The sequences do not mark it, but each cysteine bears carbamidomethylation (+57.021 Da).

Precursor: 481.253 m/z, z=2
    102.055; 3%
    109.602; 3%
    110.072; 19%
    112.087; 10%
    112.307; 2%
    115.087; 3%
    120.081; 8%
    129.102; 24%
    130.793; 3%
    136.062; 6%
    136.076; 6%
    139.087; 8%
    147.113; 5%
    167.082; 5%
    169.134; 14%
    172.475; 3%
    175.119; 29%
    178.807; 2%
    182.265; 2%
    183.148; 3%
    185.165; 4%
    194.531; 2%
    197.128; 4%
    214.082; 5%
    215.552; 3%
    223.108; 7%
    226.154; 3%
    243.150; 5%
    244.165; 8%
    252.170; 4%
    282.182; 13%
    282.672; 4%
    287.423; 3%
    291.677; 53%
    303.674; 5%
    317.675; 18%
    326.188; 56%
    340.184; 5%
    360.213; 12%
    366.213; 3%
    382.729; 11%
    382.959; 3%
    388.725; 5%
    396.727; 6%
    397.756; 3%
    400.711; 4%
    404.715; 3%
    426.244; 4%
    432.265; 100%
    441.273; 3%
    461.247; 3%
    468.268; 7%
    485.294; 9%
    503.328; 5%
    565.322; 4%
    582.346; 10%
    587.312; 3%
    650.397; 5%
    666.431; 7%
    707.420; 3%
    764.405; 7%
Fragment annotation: [(112.087, "Imm-R-NH3"), (175.119, "y1"), (185.165, "a2"), (243.150, "y4++"), (282.182, "b3-H3PO4"), (291.677, "y5++"), (326.188, "y6-H3PO4++"), (382.729, "y7-H3PO4++"), (432.265, "prec-H3PO4++"), (468.268, "y4-NH3"), (485.294, "y4"), (565.322, "y5-NH3"), (582.346, "y5")]
Proposed sequence: VLS(+79.97)PPGRR
Est. probability: 0.99
Elemental formula: C38H69N14O13P
Theoretical neutral mass: 960.4906 Da
Explained intensity: 54%
Bonds covered: 3 of 7
Source protein: Thioredoxin reductase 3 (TXNRD3, Q86VQ6)
Position in protein: 30-37
Measured neutral mass: 960.491 Da
Residues whose order the peaks leave open: V1-S3, P5-R7

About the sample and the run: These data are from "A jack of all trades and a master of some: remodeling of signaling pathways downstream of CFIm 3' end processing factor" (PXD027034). Sample organism: Homo sapiens. Conditions of this sample: material: cultured cells (cell line). Which instrument? Q Exactive HF.